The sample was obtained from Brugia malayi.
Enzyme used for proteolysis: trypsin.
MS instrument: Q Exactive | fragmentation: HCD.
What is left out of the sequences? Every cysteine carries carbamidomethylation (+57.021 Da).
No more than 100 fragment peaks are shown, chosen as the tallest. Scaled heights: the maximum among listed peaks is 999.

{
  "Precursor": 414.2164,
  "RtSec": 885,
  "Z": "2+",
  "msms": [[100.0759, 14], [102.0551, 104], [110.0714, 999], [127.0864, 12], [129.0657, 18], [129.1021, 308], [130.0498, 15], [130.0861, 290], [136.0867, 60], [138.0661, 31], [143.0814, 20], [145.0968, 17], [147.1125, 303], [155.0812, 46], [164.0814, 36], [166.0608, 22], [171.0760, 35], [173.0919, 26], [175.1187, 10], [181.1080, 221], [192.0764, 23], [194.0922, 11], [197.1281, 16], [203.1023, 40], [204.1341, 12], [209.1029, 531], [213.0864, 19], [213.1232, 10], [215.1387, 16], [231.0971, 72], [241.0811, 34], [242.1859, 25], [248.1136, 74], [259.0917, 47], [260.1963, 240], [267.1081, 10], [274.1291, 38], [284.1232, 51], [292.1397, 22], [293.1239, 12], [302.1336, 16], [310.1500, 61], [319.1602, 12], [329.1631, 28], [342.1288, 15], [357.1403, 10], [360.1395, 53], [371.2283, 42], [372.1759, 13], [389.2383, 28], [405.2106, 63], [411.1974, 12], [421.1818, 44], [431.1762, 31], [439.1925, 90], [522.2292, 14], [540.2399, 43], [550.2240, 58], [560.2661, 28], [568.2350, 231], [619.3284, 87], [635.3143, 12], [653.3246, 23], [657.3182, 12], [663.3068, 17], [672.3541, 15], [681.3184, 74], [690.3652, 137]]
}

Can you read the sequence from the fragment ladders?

The uncharged mass of the precursor at m/z 414.2164 (2+) is 826.418 Da.

Starting from water plus a proton (19.018), the y series reads from the C-terminus:
y1 147.1125: +128.0947 = K
y2 260.1963: +113.0838 = L/I
y3 389.2383: +129.0420 = E
y5 619.3284: +230.0901 = a gap (could be E + T, or M + V, in either order)
y6 690.3652: +71.0368 = A
Subtract the last y ion from the whole peptide (MH+): 137.06 = H

Reading the b ions from the N-terminus, with a proton (1.007) as the start:
b2 209.1029: +208.0956 = a gap (could be A + H, in either order)
b3 310.1500: +101.0471 = T
b4 439.1925: +129.0425 = E
b5 568.2350: +129.0425 = E
b6 681.3184: +113.0834 = L/I
MH+ minus water minus the last b ion: 128.10 = K

Calculated mass 826.418 Da; matched peptide HATEELK. Telling L from I takes more than these masses.

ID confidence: secure, 99%
Fragment matches: immonium E (102.0551); immonium H (110.0714); y(1)-H2O (129.1021); y(1)-NH3 (130.0861); int AT-CO (145.0968); y(1) (147.1125); int AT-H2O (155.0812); int AT (173.0919); a(2) (181.1080); int TE-CO (203.1023); b(2) (209.1029); int TE-H2O (213.0864); int TE (231.0971); int EE-H2O (241.0811); y(2)-H2O (242.1859); int EE (259.0917); y(2) (260.1963); int ATE-H2O (284.1232); b(3)-H2O (292.1397); int ATE (302.1336); b(3) (310.1500); int TEE-H2O (342.1288); int TEE (360.1395); y(3)-H2O (371.2283); int EEL (372.1759); y(3) (389.2383); precursor-H2O^2 (405.2106); a(4) (411.1974); b(4)-H2O (421.1818); int ATEE (431.1762); b(4) (439.1925); a(5) (540.2399); b(5)-H2O (550.2240); b(5) (568.2350); y(5) (619.3284); a(6) (653.3246); b(6)-H2O (663.3068); y(6)-H2O (672.3541); b(6) (681.3184); y(6) (690.3652)